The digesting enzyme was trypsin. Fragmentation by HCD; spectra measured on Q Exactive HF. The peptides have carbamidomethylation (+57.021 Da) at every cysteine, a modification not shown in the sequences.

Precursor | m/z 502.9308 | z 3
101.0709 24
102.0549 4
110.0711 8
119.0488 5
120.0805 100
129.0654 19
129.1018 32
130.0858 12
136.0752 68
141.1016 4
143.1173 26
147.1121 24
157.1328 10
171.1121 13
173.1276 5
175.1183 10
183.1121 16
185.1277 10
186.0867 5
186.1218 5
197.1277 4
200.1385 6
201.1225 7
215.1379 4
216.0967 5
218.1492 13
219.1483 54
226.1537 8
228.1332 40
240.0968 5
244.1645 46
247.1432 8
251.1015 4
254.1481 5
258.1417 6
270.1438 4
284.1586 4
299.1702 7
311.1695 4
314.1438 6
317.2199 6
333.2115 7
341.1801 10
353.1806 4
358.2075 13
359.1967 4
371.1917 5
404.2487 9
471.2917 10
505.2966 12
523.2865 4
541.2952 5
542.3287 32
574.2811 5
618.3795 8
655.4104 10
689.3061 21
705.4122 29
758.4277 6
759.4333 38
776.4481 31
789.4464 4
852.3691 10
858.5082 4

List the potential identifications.
KTESGADYLAINPK - almost certain

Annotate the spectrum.
147.1121: y1
244.1645: y2
358.2075: y3
471.2917: y4
542.3287: y5
655.4104: y6
574.2811: b6
689.3061: b7
852.3691: b8
129.1018: y1-H2O
130.0858: y1-NH3
226.1537: y2-H2O
341.1801: b3-H2O
216.0967: internal SGA
299.1702: internal AIN
102.0549: Imm-E
136.0752: Imm-Y

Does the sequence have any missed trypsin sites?
Total missed: 1 (after K1).